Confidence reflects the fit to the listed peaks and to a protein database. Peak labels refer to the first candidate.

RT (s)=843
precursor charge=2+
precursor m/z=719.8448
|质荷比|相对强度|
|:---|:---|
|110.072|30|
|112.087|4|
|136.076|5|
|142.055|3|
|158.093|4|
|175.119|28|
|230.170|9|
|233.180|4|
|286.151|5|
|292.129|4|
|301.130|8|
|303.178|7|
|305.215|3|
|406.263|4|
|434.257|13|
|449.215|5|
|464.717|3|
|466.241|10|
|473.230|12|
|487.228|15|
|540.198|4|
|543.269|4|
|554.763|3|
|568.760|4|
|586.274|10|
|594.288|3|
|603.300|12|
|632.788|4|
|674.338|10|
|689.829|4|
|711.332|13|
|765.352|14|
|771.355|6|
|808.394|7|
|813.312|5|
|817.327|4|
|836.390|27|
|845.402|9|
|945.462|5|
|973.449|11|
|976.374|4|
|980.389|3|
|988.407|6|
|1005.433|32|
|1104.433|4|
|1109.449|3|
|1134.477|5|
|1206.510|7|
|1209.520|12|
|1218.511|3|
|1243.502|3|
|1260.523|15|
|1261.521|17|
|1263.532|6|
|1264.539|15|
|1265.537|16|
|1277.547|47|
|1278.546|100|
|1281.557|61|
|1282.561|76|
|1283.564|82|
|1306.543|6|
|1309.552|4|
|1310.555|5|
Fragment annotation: y_1 +R (175.12) | y_2 +Q (303.18) | y_3 +Y (466.24) | y_4 +H (603.30) | y_5 +A (674.34) | y_7 +GN (845.40) | y_8 +C[+57.0215] (1005.43) | b_1 +[+304.2071]-E (434.26) | b_2 +C[+57.0215] (594.29) | b_4 +GN (765.35) | b_5 +A (836.39) | b_6 +H (973.45) | b_6²⁺ (487.23) | b_7²⁺ +Y (568.76) | b_8²⁺ +Q (632.79) | y_1-NH3 (158.09) | y_2-NH3 (286.15) | y_3-NH3 (449.22) | y_4-NH3 (586.27) | y_6-NH3 (771.36) | y_8-NH3 (988.41) | a_1 (406.26) | a_5 (808.39) | precursor-NH3²⁺ (711.33) | immonium H (110.07) | immonium R-NH3 (112.09) | immonium Y (136.08) | whole tag (305.22)
Candidate: [+304.2071]-EC[+57.0215]GNAHYQR
Assignment confidence: 99%
Modified residues: a TMTpro tag on the N-terminus and carbamidomethylation on C2
Intensity explained: 35%
Bonds covered: 7 of 8
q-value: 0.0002
Source protein: Peptidyl-prolyl cis-trans isomerase FKBP8 (FKBP8, Q14318)
Species: Homo sapiens

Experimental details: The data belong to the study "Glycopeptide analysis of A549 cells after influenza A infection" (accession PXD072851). The sample: organism: Homo sapiens; influenza A virus; strain: A549; material: cells; fraction: F13. For digestion, trypsin was used. Peptide fragmentation: HCD.